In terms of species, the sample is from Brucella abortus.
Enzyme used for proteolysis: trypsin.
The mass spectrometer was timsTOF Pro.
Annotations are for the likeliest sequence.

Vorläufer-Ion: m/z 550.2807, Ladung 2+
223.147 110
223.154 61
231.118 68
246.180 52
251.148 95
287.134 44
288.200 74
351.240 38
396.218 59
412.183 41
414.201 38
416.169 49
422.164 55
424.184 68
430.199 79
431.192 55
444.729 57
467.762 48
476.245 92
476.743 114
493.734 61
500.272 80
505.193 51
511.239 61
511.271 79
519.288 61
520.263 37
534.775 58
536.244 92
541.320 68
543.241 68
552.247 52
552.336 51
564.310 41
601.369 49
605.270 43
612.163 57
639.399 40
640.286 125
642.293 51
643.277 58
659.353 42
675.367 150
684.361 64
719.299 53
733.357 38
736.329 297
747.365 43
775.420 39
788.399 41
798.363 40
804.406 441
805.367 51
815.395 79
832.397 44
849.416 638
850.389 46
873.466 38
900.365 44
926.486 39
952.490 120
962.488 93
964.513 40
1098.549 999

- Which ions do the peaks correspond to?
  536.244: y4; 736.329: y6; 849.416: y7; 962.488: y8; 251.148: b2; 564.310: b5; 287.134: y2-NH3; 719.299: y6-NH3; 223.154: a2

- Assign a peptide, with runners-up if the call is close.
  #1 HLIEATMER | firm